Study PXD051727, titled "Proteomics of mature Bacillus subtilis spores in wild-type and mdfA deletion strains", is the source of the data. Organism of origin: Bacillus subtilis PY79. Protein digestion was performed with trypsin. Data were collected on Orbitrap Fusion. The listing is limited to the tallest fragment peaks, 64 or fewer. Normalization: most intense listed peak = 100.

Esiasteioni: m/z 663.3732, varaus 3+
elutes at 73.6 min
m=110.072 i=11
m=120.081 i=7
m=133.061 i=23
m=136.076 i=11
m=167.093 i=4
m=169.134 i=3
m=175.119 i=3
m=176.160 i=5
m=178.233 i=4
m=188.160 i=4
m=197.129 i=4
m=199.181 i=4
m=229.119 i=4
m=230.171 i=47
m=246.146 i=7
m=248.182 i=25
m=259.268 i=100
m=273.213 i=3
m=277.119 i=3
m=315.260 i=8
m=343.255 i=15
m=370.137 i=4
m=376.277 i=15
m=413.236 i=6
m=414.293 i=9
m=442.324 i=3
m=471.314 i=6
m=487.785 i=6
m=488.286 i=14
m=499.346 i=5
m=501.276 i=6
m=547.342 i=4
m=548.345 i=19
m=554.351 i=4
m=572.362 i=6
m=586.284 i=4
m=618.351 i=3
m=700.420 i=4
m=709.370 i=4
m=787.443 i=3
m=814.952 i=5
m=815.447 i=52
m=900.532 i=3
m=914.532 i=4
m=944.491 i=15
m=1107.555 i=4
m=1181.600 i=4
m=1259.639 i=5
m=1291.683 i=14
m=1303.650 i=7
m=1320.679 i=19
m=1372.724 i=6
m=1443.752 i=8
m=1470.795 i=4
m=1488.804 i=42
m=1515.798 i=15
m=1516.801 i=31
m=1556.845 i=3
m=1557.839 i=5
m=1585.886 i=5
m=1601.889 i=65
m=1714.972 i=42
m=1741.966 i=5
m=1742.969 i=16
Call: [TMT6plex]-LAGTQDEYGRPVLLLN
Match probability: 99%
Chemical formula: C86[13C]4H147N22[15N]O27
Intensity explained: 47%
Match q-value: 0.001
From protein: Laccase (cotA, P07788)
Measured neutral mass: 1987.098 Da
Fragment matches:
m=110.072 i=11 "?"
m=120.081 i=7 "?"
m=133.061 i=23 "y1"
m=136.076 i=11 "Y immonium"
m=167.093 i=4 "?"
m=169.134 i=3 "?"
m=175.119 i=3 "?"
m=176.160 i=5 "?"
m=178.233 i=4 "?"
m=188.160 i=4 "?"
m=197.129 i=4 "?"
m=199.181 i=4 "?"
m=229.119 i=4 "y2-NH3"
m=230.171 i=47 "cleaved tag"
m=246.146 i=7 "y2"
m=248.182 i=25 "?"
m=259.268 i=100 "?"
m=273.213 i=3 "?"
m=277.119 i=3 "?"
m=315.260 i=8 "a1"
m=343.255 i=15 "b1"
m=370.137 i=4 "?"
m=376.277 i=15 "?"
m=413.236 i=6 "?"
m=414.293 i=9 "b2"
m=442.324 i=3 "?"
m=471.314 i=6 "b3"
m=487.785 i=6 "?"
m=488.286 i=14 "?"
m=499.346 i=5 "?"
m=501.276 i=6 "?"
m=547.342 i=4 "?"
m=548.345 i=19 "?"
m=554.351 i=4 "b4-H2O"
m=572.362 i=6 "b4"
m=586.284 i=4 "?"
m=618.351 i=3 "?"
m=700.420 i=4 "b5"
m=709.370 i=4 "b11 2+"
m=787.443 i=3 "?"
m=814.952 i=5 "?"
m=815.447 i=52 "b6"
m=900.532 i=3 "?"
m=914.532 i=4 "?"
m=944.491 i=15 "b7"
m=1107.555 i=4 "b8"
m=1181.600 i=4 "?"
m=1259.639 i=5 "?"
m=1291.683 i=14 "?"
m=1303.650 i=7 "b10-NH3"
m=1320.679 i=19 "b10"
m=1372.724 i=6 "?"
m=1443.752 i=8 "?"
m=1470.795 i=4 "?"
m=1488.804 i=42 "a12"
m=1515.798 i=15 "?"
m=1516.801 i=31 "b12"
m=1556.845 i=3 "?"
m=1557.839 i=5 "?"
m=1585.886 i=5 "?"
m=1601.889 i=65 "?"
m=1714.972 i=42 "a14"
m=1741.966 i=5 "?"
m=1742.969 i=16 "b14"